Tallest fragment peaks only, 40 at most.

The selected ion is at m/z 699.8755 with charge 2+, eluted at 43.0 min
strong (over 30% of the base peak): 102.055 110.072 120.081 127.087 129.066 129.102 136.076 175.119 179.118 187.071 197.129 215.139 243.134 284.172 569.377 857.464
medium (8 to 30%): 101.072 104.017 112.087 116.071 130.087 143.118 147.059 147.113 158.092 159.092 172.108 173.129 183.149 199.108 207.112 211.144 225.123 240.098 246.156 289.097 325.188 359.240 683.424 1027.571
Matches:
1. ELEGIC(pam)NPIIAR (prob. 90%)
PTMs: propionamide on C6; Calculated monoisotopic mass: 1397.7337 Da; Mass error: +2.0 ppm; Bonds covered: 8 of 11; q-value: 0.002; Order taken from the database: E1-L2, G4-I5, P8-I9
Assigned peaks: [(175.12, "y1"), (246.16, "y2"), (359.24, "y3"), (569.38, "y5"), (683.42, "y6"), (857.46, "y7"), (1027.57, "y9"), (243.13, "b2"), (158.09, "y1-NH3"), (225.12, "b2-H2O"), (102.06, "a1"), (215.14, "a2"), (325.19, "internal NPI"), (112.09, "Imm-R-NH3")]

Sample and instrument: Proteins were subjected to digestion with trypsin. These are HCD spectra.